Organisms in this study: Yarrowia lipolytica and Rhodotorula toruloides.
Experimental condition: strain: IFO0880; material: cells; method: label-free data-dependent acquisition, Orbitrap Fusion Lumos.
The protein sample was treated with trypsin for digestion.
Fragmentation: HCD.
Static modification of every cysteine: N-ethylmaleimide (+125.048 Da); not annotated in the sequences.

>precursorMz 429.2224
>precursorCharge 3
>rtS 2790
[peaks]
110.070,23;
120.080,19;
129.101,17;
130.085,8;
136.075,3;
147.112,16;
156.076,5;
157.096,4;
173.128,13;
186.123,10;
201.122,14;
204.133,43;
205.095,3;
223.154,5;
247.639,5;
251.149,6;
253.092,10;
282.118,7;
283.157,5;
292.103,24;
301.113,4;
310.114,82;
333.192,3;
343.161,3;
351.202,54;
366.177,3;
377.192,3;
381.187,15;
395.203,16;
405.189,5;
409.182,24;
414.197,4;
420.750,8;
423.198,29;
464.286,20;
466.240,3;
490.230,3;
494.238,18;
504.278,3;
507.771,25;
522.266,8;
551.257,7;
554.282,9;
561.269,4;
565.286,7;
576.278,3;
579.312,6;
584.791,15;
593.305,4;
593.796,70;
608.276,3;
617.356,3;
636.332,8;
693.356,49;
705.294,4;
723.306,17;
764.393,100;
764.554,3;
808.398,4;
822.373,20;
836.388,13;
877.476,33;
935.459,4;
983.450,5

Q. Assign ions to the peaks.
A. 147.112 (y1+ +K), 204.133 (y2+ +G), 351.202 (y3+ +F), 464.286 (y4+ +I), 579.312 (y5+ +D), 636.332 (y6+ +G), 693.356 (y7+ +G), 764.393 (y8+ +A), 877.476 (y9+ +I), 507.771 (y10++ +H), 565.286 (y11++ +D), 377.192 (y11+++), 593.796 (y12++ +G), 157.096 (b2+ +VG), 409.182 (b4+ +DH), 205.095 (b4++), 522.266 (b5+ +I), 593.305 (b6+ +A), 822.373 (b9+ +GGD), 935.459 (b10+ +I), 130.085 (y1-NH3+), 186.123 (y2-H2O+), 333.192 (y3-H2O+), 584.791 (y12-H2O++), 561.269 (b12-H2O++), 129.101 (a2+), 381.187 (a4+), 223.154 (internal-HI-CO), 251.149 (internal-HI), 253.092 (internal-DH), 301.113 (internal-AGGD), 310.114 (internal-GDH), 343.161 (internal-GGDI), 366.177 (internal-DHI), 423.198 (internal-GDHI), 110.070 (Imm-H), 120.080 (Imm-F)

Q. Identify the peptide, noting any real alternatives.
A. VGDHIAGGDIFGK
Confidence: very high, 99%